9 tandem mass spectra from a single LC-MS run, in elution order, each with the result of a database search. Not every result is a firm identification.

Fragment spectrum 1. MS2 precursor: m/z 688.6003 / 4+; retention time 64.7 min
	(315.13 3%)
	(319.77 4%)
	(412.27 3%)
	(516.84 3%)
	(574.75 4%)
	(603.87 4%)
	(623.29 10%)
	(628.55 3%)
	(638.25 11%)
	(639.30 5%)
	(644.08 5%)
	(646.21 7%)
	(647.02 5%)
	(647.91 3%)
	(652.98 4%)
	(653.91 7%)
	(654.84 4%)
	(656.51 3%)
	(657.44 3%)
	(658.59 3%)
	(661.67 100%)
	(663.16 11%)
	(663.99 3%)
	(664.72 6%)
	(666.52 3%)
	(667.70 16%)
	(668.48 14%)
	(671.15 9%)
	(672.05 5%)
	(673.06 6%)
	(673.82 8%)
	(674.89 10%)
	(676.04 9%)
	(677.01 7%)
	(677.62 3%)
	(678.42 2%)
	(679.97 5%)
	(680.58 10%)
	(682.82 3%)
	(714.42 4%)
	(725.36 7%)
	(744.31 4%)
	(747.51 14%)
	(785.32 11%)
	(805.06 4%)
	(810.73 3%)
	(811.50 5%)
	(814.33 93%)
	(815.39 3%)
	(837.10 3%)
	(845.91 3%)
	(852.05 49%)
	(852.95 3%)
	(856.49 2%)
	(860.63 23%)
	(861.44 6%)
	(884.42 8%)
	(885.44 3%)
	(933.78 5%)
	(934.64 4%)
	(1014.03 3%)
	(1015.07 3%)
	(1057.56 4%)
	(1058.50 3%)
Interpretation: (cam)-ALEATTEHIRQELAVFC(cam)SPEPPAK 0.30; or ALEATTEH(cam)IRQELAVFC(cam)SPEPPAK 0.15; or ALEATTEHIRQE(cam)LAVFC(cam)SPEPPAK 0.10; or ALE(cam)ATTEHIRQELAVFC(cam)SPEPPAK 0.05
Localization is not certain.
Assigned peaks, taking the likeliest candidate: y(3) 315.13; y(4) 412.27; b(16)+++ 623.29; y(6) 638.25; y(6) iso1 639.30; y(7) 725.36; b(15)++ 860.63; b(17)++ 1014.03; b(18)++ 1057.56

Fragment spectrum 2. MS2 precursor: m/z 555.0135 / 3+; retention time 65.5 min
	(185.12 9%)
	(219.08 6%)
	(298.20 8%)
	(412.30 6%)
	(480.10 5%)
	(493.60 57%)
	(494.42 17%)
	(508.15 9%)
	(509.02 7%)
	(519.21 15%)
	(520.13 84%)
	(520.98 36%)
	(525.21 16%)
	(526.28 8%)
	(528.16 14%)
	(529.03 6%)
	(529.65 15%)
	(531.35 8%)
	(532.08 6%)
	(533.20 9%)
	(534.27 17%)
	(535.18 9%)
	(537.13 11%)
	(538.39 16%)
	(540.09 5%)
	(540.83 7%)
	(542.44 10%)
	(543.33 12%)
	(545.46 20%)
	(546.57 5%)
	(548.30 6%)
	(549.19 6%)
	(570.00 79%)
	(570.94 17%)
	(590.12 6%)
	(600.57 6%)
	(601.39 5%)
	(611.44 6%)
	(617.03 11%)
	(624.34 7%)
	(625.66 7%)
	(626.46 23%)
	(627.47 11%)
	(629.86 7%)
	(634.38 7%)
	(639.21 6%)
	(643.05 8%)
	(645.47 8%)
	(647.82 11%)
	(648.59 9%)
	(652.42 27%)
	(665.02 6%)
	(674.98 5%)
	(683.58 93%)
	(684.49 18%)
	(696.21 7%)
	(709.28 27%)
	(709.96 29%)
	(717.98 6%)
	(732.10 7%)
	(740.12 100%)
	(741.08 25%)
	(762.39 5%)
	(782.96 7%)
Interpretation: ALLNLVPVQKE(cam)LLR 0.25; or ALLNLVPVQK(cam)ELLR 0.15
Localization is not certain.
Assigned peaks, taking the likeliest candidate: b(2) 185.12; b(3) 298.20; b(4) 412.30; y(12)+++ 493.60; y(8)++ 520.13; b(5) 525.21; y(9)++ 570.00; b(6) 624.34; y(10)++ 626.46; y(11)++ 683.58; y(12)++ 740.12

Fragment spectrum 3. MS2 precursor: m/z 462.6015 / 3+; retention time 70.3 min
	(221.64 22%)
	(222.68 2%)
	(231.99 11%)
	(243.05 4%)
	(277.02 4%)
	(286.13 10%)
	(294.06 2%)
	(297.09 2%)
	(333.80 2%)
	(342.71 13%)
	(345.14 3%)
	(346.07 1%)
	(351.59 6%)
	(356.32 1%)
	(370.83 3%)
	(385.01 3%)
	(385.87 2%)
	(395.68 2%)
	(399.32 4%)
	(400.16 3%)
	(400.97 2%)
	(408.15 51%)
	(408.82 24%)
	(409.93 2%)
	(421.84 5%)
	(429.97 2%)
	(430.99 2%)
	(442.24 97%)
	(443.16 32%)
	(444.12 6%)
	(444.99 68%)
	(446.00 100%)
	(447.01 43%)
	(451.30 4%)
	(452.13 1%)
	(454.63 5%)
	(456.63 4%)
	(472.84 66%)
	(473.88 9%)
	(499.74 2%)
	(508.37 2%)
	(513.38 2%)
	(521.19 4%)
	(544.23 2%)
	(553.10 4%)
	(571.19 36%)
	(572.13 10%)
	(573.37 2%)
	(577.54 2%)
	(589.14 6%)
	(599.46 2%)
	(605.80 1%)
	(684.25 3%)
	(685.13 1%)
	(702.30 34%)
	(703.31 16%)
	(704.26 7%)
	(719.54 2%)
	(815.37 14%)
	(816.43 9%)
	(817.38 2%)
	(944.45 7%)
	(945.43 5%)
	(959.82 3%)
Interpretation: (cam)-RFLDLLEPLGR 0.60
Assigned peaks: y(4)++ 221.64; y(2) 231.99; y(5)-H2O++ 277.02; y(5)++ 286.13; y(6)++ or b(5)-H2O++ 342.71; y(3) 345.14; b(5)++ 351.59; b(6)++ 408.15; y(4) 442.24; y(4) iso1 443.16; b(7)++ 472.84; y(9)++ 513.38; b(8)++ 521.19; y(5) 571.19; b(4) 589.14; b(5) 702.30; b(5) iso1 703.31; b(6) 815.37; b(6) iso1 816.43; b(7) 944.45; b(7) iso1 945.43

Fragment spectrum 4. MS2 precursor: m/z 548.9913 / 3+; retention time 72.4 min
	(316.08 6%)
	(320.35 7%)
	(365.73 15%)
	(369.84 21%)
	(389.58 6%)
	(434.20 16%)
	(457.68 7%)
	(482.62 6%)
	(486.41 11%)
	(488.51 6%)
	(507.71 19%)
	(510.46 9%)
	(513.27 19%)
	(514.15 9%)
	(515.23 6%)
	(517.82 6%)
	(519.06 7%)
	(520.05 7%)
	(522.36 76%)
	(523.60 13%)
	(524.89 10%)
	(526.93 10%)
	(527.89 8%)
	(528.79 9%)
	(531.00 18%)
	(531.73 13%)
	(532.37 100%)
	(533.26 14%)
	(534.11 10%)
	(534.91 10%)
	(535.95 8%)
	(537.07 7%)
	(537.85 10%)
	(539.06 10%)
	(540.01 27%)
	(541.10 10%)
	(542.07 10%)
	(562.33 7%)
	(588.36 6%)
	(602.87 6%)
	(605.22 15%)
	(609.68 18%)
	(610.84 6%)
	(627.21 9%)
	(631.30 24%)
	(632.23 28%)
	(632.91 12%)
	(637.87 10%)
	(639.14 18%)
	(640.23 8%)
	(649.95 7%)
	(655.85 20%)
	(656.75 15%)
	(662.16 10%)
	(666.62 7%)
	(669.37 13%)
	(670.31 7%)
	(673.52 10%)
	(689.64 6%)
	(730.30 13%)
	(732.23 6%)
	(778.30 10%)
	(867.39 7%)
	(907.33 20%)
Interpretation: no peptide assigned

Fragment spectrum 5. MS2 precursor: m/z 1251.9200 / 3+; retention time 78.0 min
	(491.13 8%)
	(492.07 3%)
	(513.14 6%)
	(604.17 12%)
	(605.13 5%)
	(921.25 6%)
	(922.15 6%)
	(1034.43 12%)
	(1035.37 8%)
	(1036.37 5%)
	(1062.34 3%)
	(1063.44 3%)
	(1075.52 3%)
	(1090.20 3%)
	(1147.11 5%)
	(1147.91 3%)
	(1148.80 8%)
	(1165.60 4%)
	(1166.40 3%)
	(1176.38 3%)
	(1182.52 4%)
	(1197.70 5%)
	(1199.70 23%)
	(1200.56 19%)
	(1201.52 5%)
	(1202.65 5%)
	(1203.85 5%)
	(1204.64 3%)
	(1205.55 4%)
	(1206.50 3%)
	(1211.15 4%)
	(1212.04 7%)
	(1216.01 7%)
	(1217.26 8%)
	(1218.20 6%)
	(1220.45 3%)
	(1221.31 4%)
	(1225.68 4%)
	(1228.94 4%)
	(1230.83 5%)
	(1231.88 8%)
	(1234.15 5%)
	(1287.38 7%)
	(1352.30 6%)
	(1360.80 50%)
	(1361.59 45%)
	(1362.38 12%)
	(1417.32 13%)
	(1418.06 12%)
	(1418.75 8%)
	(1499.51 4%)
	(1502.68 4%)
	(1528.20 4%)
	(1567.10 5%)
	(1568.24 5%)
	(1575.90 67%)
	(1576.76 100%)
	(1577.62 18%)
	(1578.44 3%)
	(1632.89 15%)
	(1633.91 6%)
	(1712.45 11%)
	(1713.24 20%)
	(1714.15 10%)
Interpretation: (cam)-C(cam)LC(cam)LPGYIPSDKPNYC(cam)TPLNSALNLDKESDLE 0.40
Assigned peaks: b(3) 491.13; b(3) iso1 492.07; b(4) 604.17; b(4) iso1 605.13; b(7) 921.25; b(8) 1034.43; b(8) iso1 1035.37; y(9) 1062.34; y(20)++ 1147.11; y(24)++ 1360.80; y(25)++ 1417.32; y(28)++ 1575.90; y(30)++ 1712.45

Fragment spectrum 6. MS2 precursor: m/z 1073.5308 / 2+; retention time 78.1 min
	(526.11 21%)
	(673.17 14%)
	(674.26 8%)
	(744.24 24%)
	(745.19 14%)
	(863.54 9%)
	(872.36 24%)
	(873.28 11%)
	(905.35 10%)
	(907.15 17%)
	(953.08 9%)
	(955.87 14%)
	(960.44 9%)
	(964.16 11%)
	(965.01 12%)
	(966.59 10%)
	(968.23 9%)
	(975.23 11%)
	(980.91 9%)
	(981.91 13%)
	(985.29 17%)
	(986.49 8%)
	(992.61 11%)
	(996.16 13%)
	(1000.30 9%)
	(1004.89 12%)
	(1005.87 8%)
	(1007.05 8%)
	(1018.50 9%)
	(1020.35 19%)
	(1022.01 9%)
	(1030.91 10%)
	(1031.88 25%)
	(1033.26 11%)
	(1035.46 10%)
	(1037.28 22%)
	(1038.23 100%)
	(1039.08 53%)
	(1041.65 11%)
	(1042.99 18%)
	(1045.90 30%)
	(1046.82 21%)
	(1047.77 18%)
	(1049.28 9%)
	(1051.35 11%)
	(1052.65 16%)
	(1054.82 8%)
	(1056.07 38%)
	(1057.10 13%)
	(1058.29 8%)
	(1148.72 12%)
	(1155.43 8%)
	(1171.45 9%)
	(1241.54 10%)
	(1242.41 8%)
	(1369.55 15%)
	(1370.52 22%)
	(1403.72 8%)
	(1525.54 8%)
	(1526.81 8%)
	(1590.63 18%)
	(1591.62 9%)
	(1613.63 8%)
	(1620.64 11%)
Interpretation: FANSLSGVQ(deam)QQLQAFSTYR 0.55; or FAN(deam)SLSGVQQQLQAFSTYR 0.30; or FANSLSGVQQ(deam)QLQAFSTYR 0.05
Localization is not certain.
Assigned peaks, taking the likeliest candidate: y(4) 526.11; y(5) 673.17; y(5) iso1 674.26; y(6) 744.24; y(6) iso1 745.19; y(7) 872.36; y(7) iso1 873.28; b(9) 905.35; y(8) 985.29; b(10) 1033.26; y(10) 1241.54; y(10) iso1 1242.41; y(11) 1370.52; y(14) 1613.63; b(15) 1620.64

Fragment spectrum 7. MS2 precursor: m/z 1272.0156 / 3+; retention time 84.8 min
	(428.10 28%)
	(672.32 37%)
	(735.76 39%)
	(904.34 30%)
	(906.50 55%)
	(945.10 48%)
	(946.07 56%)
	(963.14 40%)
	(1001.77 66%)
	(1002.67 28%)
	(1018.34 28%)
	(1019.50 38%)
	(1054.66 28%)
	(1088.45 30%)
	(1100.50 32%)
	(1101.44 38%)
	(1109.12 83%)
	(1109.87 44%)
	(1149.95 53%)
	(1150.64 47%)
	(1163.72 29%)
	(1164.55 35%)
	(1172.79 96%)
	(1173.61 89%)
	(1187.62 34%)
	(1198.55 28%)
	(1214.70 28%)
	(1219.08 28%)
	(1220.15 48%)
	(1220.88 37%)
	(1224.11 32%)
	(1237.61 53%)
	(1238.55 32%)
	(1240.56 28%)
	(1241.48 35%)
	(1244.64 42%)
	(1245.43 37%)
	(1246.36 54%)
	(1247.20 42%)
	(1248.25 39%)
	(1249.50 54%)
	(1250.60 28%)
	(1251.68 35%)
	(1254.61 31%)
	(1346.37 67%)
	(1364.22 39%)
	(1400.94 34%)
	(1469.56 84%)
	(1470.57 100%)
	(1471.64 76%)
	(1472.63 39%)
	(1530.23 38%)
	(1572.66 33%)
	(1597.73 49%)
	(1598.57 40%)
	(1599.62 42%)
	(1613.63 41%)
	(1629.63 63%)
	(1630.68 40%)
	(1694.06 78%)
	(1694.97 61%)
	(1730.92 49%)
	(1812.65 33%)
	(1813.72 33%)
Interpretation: LLIHIPGQSQPSDLLYILDVQPQGGLLC(cam)STQPSPK selected as M+1 0.75; or LLIHIPGQSQPSDLLYILDVQPQ(deam)GGLLC(cam)STQPSPK 0.05
Assigned peaks, taking the likeliest candidate: y(4) 428.10; y(8) 904.34; y(17)++ 906.50; b(17)++ 945.10; y(18)++ 963.14; b(18)++ 1001.77; y(19)++ 1019.50; y(20)++ 1101.44; b(21)-H2O++ 1163.72; b(21)++ 1172.79; y(11) 1187.62; y(12) 1244.64; y(14) 1469.56; y(15) 1597.73; y(15) iso1 1598.57; b(30)++ 1629.63

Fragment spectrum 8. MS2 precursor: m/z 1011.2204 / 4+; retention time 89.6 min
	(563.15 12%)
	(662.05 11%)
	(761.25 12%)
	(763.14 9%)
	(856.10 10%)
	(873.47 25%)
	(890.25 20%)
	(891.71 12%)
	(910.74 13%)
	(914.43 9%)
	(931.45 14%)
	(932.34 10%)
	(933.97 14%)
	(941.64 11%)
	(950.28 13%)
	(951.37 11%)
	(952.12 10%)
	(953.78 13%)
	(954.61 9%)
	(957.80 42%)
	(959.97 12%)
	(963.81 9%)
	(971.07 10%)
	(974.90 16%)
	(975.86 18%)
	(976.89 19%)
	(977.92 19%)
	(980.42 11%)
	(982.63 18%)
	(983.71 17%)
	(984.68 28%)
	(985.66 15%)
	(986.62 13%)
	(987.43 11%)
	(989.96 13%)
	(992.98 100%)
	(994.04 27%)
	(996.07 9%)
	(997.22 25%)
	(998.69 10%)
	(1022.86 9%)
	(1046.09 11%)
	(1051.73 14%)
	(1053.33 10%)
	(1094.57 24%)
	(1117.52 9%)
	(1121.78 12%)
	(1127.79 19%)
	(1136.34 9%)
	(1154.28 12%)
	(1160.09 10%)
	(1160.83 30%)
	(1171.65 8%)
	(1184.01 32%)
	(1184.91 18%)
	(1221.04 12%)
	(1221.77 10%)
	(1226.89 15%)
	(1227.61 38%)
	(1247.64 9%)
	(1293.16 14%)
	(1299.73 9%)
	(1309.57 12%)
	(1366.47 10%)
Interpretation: KQEEATALEEDSTDWEKELQQELQEYEVVAESEK selected as M+1 0.80; or KQ(deam)EEATALEEDSTDWEKELQQELQEYEVVAESEK 0.05
The extra dalton could be deamidation or an isotope peak.
Assigned peaks, taking the likeliest candidate: y(5) 563.15; y(7) 761.25; y(8)-NH3 or b(22)+++ 873.47; y(8) 890.25; b(17)++ 996.07; y(9) 1053.33; b(30)+++ 1184.01; y(20)++ 1247.64; b(22)++ 1309.57; b(23)++ 1366.47

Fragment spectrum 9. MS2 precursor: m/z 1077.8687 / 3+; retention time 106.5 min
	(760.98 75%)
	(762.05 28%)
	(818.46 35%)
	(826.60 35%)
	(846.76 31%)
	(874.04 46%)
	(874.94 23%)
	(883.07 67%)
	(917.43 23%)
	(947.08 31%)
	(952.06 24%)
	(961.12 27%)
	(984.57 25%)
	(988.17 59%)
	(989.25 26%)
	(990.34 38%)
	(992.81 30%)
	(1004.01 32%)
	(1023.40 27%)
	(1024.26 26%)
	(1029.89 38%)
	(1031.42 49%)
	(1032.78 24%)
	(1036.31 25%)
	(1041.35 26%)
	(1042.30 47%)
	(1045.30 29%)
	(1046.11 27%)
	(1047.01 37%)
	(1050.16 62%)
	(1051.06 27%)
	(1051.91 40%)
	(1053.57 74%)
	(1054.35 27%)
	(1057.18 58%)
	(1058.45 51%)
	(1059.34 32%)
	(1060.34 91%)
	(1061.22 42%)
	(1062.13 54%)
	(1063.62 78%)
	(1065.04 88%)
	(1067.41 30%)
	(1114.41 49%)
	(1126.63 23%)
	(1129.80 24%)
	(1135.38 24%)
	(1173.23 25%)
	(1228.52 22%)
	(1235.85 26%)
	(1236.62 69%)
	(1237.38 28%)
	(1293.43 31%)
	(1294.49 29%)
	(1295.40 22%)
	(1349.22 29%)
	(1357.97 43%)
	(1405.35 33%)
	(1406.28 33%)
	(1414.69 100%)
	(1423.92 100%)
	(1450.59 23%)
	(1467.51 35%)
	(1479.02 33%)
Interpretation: not identified

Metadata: The protease here was trypsin. MS/MS fragmentation: CID. Fragments were measured at unit resolution, so match them within 0.5 m/z.